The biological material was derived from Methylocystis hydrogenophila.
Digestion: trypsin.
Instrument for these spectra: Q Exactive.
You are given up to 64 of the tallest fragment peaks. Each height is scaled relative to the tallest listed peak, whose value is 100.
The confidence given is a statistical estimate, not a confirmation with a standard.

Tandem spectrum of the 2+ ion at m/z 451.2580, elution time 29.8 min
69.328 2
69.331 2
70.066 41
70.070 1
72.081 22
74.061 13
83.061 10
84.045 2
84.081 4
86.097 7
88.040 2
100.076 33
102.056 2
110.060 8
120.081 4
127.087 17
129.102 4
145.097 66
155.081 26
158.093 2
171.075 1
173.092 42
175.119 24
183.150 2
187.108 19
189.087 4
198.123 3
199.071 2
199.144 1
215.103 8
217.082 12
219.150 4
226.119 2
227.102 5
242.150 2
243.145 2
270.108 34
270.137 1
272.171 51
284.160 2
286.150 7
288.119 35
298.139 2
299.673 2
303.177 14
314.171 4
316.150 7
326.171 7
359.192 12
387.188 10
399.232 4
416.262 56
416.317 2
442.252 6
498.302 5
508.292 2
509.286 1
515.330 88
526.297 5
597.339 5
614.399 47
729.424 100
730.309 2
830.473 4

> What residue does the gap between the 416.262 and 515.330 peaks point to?
The spacing of 99.068 matches valine (V), whose residue mass is 99.068.

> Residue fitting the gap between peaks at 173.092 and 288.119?
Observed 115.027, residue mass 115.027, matched to aspartate (D).

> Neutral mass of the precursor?
900.501 Da, which is the difference m/z − 1.00728 multiplied by 2.

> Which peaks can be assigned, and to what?
175.12  y1+ +R
303.18  y2+ +Q
416.26  y3+ +L
515.33  y4+ +V
614.40  y5+ +V
729.42  y6+ +D
830.47  y7+ +T
173.09  b2+ +AT
288.12  b3+ +D
387.19  b4+ +V
158.09  y1-NH3+
286.15  y2-NH3+
399.23  y3-NH3+
498.30  y4-NH3+
155.08  b2-H2O+
270.11  b3-H2O+
145.10  a2+
359.19  a4+
442.25  p-H2O++
187.11  int. DV-CO
189.09  int. TD-CO
199.07  int. TD-H2O
199.14  int. VV
215.10  int. DV
217.08  int. TD
242.15  int. LQ
298.14  int. TDV-H2O
314.17  int. DVV
316.15  int. TDV
72.08  immonium V
74.06  immonium T
84.05  immonium Q-NH3
86.10  immonium L/I
88.04  immonium D

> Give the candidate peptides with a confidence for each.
{"ATDVVLQR": 0.99}

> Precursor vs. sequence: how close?
From the calculated m/z, 451.2587, an error of -1.6 ppm follows.

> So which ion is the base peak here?
The m/z 729.424 peak is y6+, meaning the last 6 residues (DVVLQR), charge 1+.

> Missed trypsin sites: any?
None.

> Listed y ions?
y1, y2, y3, y4, y5, y6 and y7.